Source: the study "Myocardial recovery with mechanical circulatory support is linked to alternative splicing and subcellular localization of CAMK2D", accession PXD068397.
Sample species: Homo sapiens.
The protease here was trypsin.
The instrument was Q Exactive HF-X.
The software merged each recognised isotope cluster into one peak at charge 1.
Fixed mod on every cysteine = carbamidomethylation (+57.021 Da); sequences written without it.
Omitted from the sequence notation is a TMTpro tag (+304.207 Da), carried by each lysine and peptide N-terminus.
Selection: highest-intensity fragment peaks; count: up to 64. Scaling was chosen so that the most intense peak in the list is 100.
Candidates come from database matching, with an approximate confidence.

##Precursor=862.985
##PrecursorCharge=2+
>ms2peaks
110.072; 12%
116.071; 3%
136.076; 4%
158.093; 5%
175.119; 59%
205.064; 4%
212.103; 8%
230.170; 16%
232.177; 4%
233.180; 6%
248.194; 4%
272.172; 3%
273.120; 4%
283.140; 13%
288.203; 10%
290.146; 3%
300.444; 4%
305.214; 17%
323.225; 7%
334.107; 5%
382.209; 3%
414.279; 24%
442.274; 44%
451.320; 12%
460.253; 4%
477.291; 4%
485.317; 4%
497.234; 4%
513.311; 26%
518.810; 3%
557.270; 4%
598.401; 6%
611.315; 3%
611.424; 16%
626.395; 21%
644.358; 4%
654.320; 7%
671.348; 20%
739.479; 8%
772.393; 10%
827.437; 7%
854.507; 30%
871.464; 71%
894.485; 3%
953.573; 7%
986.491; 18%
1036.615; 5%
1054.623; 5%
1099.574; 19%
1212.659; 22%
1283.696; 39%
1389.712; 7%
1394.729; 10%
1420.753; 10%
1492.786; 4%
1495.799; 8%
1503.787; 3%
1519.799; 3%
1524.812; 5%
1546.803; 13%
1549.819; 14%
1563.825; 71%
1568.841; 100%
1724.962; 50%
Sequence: HALLDVTPNAVDR - 99%
Calculated mass: 1723.9542 Da
Explained intensity: 62%
Source protein: Tight junction protein 1 (TJP1, Q07157)
Residues the ladder does not order: P8-N9, A10-V11
Peak labels: 175.119 (y1) | 290.146 (y2) | 460.253 (y4) | 671.348 (y6) | 772.393 (y7) | 871.464 (y8) | 986.491 (y9) | 1099.574 (y10) | 1212.659 (y11) | 1283.696 (y12) | 442.274 (b1) | 513.311 (b2) | 626.395 (b3) | 739.479 (b4) | 854.507 (b5) | 953.573 (b6) | 477.291 (b6(2+)) | 1054.623 (b7) | 158.093 (y1-17) | 273.120 (y2-17) | 557.270 (y5-17) | 654.320 (y6-17) | 1036.615 (b7-18) | 518.810 (b7-18(2+)) | 414.279 (a1) | 485.317 (a2) | 598.401 (a3) | 1724.962 (p) | 212.103 (PN internal) | 283.140 (PNA internal) | 382.209 (PNAV internal) | 497.234 (PNAVD internal) | 110.072 (imm. H) | 305.214 (cleaved tag)